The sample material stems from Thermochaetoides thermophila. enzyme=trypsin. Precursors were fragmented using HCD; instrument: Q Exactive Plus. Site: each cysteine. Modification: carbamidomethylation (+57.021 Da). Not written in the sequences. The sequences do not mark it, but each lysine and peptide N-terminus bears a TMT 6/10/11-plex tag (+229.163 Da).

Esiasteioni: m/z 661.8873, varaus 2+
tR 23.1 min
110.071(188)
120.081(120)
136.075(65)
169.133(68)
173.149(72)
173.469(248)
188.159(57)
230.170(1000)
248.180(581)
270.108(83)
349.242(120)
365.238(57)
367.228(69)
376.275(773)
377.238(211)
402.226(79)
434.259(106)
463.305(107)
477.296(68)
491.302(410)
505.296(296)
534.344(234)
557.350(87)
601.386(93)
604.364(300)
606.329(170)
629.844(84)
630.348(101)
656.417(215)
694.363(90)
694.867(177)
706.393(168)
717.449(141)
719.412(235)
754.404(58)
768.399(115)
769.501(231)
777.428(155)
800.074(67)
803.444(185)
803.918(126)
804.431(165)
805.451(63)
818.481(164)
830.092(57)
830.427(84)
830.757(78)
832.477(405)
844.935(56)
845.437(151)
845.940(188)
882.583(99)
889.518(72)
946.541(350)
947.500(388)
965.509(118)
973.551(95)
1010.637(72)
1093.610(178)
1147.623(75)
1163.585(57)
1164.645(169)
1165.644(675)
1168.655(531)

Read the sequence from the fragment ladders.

The precursor's neutral mass is 1321.760 Da, given m/z 661.8873 and charge 2+.

The y ladder begins at 19.018 (water plus a proton) and is read from the C-terminus:
y1 376.275: +357.257 = K(+229.16)
y2 491.302: +115.027 = D
y3 606.329: +115.027 = D
y4 719.412: +113.083 = L/I
y5 818.481: +99.069 = V
y6 889.518: +71.037 = A
y7 946.541: +57.023 = G
Delta (MH+ - last y): 376.23 = F with the terminal +229.16

The b ions, taken from the N-terminus, build up from a proton (1.007):
b1 377.238: +376.231 = F with the terminal +229.16
b2 434.259: +57.021 = G
b3 505.296: +71.037 = A
b4 604.364: +99.068 = V
b5 717.449: +113.085 = L/I
b6 832.477: +115.028 = D
b7 947.500: +115.023 = D
Delta (MH+ - H2O - last b): 357.26 = K(+229.16)

Result: FGAVIDDK, 1321.765 Da (calculated). The steps do not tell L from I, so the letters chosen there are not shown by the ladders.

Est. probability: 99%
Assignments:
- 120.081: immonium F
- 230.170: tag ion
- 349.242: a1
- 376.275: y1
- 377.238: b1
- 434.259: b2
- 477.296: a3
- 491.302: y2
- 505.296: b3
- 604.364: b4
- 606.329: y3
- 717.449: b5
- 719.412: y4
- 818.481: y5
- 832.477: b6
- 889.518: y6
- 946.541: y7
- 947.500: b7